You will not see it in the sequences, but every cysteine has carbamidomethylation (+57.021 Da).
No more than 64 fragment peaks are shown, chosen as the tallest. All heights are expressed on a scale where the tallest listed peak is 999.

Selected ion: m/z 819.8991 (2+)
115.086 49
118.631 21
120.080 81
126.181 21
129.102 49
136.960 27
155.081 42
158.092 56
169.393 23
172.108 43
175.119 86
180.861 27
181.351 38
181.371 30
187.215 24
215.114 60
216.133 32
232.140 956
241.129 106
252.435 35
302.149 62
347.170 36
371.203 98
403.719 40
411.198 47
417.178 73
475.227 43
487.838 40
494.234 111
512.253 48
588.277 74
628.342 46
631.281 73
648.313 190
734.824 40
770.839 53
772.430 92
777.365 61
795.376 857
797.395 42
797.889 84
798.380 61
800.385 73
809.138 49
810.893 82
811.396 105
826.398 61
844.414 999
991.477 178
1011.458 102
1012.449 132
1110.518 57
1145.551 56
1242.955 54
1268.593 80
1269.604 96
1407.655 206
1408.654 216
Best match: [Acetyl]-ATRGTVTDFPGFDGR (secure)
Theoretical neutral mass: 1637.7798 Da
Intensity explained: 79%
Protein match: Annexin A5 (Anxa5, P48036)
Protein positions: 2-16
Taxon: Mus musculus
Order not shown by the fragments: A1-R3, G4-T5, T7-D8, P10-G11
Peaks accounted for: 175.119 (y1+); 232.140 (y2+); 347.170 (y3+); 494.234 (y4+); 648.313 (y6+); 795.376 (y7+); 1011.458 (y9+); 1110.518 (y10+); 1268.593 (y12+); 371.203 (b3+); 628.342 (b6+); 844.414 (b8+); 991.477 (b9+); 1145.551 (b11+); 1407.655 (b13+); 158.092 (y1-NH3+); 215.114 (y2-NH3+); 631.281 (y6-NH3+); 777.365 (y7-H2O+); 411.198 (b4-NH3+); 512.253 (b5-NH3+); 826.398 (b8-H2O+); 810.893 (parent-H2O++); 811.396 (parent-NH3++); 155.081 (int PG); 302.149 (int FPG); 417.178 (int DFPG); 120.080 (Imm-F); 1269.604 (y12+ isotope); 1408.654 (b13+ isotope)

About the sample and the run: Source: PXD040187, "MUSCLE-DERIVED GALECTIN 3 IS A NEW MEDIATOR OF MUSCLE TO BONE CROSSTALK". Source organism: Mus musculus. Peptides were generated by digestion with trypsin. The experiment used Q Exactive as its mass spectrometer.